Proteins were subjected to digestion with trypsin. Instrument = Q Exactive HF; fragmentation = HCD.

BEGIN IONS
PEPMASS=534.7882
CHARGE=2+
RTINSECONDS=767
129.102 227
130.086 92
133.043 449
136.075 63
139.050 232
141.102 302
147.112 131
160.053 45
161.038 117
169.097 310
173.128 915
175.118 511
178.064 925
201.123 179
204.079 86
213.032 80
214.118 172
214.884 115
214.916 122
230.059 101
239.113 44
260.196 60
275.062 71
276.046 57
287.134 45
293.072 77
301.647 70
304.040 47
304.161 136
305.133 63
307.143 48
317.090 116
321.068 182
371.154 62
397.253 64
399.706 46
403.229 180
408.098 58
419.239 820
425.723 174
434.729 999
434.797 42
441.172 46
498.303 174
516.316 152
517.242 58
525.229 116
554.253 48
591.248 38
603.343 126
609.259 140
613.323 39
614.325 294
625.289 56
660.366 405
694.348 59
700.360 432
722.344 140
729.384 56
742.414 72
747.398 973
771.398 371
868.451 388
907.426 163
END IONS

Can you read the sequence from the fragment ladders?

The uncharged mass of the precursor at m/z 534.7882 (2+) is 1067.562 Da.

Stepping through the y ions from the C-terminus, beginning from water plus a proton (19.018):
y1 147.112: +128.094 = K
y2 260.196: +113.084 = L/I
y3 397.253: +137.057 = H
y4 498.303: +101.050 = T
y5 613.323: +115.020 = D
y6 700.360: +87.037 = S
y7 771.398: +71.038 = A
y8 868.451: +97.053 = P
Step from the last y ion to MH+: 200.12 = a gap that could be L/I + S, or T + V

Putting the steps together: <gap 200.12>PASDTHLK. This is not a full sequence. Leu and Ile weigh the same, so both are written L.

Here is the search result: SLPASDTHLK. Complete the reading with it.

The gap of 200.12 is SL, calculated 200.116.
Whole peptide: calculated 1067.561 Da, measured 1067.562.

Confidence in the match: 99%
Interpreted peaks:
129.102: y1-H2O
130.086: y1-NH3
147.112: y1
173.128: a2
201.123: b2
260.196: y2
371.154: internal PASD
397.253: y3
425.723: y8-H2O++
434.729: y8++
441.172: internal SDTH
498.303: y4
609.259: internal PASDTH
613.323: y5
700.360: y6
771.398: y7
868.451: y8